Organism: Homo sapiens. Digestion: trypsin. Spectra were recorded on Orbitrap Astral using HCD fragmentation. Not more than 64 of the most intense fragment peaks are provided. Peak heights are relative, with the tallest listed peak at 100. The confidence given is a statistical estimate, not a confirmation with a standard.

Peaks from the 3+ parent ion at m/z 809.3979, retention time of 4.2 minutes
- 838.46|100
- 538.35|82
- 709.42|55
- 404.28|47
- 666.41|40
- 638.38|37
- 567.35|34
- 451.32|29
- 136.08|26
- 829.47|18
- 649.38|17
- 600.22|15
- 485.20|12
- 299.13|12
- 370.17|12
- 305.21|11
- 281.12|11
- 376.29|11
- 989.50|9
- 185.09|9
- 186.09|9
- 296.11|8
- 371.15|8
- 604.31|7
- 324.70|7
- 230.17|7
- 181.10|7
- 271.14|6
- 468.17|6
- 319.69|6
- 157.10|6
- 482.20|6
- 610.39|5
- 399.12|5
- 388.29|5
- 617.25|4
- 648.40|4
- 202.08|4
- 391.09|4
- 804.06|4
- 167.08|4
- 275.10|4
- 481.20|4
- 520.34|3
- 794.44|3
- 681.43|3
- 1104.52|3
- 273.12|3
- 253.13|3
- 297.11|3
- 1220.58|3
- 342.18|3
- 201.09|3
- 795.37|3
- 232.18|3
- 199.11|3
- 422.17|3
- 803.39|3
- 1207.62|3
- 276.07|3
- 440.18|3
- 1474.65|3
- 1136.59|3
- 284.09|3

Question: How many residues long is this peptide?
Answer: Length: 16 residues.

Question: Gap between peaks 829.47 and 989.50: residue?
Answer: That is a gap of 160.03, so it matches cysteine (C) with carbamidomethylation (residue mass 160.03).

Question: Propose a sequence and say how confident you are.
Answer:
#1 (+304.21)-VYAAEPSNADDC(+57.02)YQSK(+304.21)	0.99

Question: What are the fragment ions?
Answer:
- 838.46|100 b5
- 538.35|82 y2
- 709.42|55 b4
- 404.28|47 b1
- 666.41|40 y3
- 638.38|37 b3
- 567.35|34 b2
- 451.32|29 y1
- 136.08|26 Imm-Y
- 829.47|18 y4
- 649.38|17 y3-NH3
- 600.22|15 internal PSNADD
- 485.20|12 internal PSNAD
- 299.13|12 internal PSN
- 370.17|12 internal PSNA
- 305.21|11 cleaved tag
- 281.12|11 internal PSN-H2O
- 376.29|11 a1
- 989.50|9 y5
- 185.09|9 internal PS
- 186.09|9 internal NA
- 296.11|8 n/a
- 371.15|8 n/a
- 604.31|7 n/a
- 324.70|7 y3-H2O²⁺
- 230.17|7 n/a
- 181.10|7 n/a
- 271.14|6 n/a
- 468.17|6 n/a
- 319.69|6 n/a
- 157.10|6 internal PS-CO
- 482.20|6 n/a
- 610.39|5 a3
- 399.12|5 n/a
- 388.29|5 n/a
- 617.25|4 n/a
- 648.40|4 y3-H2O
- 202.08|4 internal SN
- 391.09|4 internal DDC(+57.02)
- 804.06|4 n/a
- 167.08|4 internal PS-H2O
- 275.10|4 n/a
- 481.20|4 n/a
- 520.34|3 y2-H2O
- 794.44|3 n/a
- 681.43|3 n/a
- 1104.52|3 y6
- 273.12|3 internal SNA
- 253.13|3 n/a
- 297.11|3 n/a
- 1220.58|3 n/a
- 342.18|3 n/a
- 201.09|3 internal AE
- 795.37|3 n/a
- 232.18|3 n/a
- 199.11|3 n/a
- 422.17|3 n/a
- 803.39|3 parent-H2O³⁺
- 1207.62|3 b9
- 276.07|3 internal DC(+57.02)
- 440.18|3 n/a
- 1474.65|3 y10-NH3
- 1136.59|3 b8
- 284.09|3 n/a

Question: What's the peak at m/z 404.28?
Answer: That peak, m/z 404.28, is b1: the first residue (V), charge 1+.

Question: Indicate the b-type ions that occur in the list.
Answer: b1, b2, b3, b4, b5, b8 and b9.